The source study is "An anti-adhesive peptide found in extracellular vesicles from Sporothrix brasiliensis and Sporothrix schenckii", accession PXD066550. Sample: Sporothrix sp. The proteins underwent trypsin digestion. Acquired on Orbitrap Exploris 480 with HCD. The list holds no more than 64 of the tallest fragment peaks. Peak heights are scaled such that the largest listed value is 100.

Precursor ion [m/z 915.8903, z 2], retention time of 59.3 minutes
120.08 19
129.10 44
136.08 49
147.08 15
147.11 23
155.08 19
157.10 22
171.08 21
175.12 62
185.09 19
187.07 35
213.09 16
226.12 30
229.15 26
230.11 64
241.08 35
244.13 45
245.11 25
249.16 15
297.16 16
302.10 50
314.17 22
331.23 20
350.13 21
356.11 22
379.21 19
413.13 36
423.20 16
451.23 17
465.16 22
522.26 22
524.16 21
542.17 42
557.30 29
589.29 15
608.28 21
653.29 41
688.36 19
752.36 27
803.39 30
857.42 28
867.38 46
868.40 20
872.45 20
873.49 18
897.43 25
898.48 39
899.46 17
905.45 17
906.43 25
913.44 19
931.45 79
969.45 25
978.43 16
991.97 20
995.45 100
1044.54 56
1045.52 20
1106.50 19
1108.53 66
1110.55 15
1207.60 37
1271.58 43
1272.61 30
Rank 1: EEDGEYIQDVTEM[Oxidation]TR (prob. 99%)
Modified residues: oxidation on M13; Molecular formula: C74H115N19O33S; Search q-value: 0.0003; Measured neutral mass: 1829.766 Da
Labelled peaks: 136.08: imm. Y, 175.12: y1, 241.08: b2-H2O, 302.10: internal-EDG, 350.13: internal-GEY, 356.11: b3-H2O, 413.13: b4-H2O, 423.20: y3, 542.17: b5-H2O, 589.29: y5-CH4SO, 653.29: y5, 688.36: y6-CH4SO, 752.36: y6, 867.38: y7, 978.43: y8-NH3, 995.45: y8, 1108.53: y9, 1271.58: y10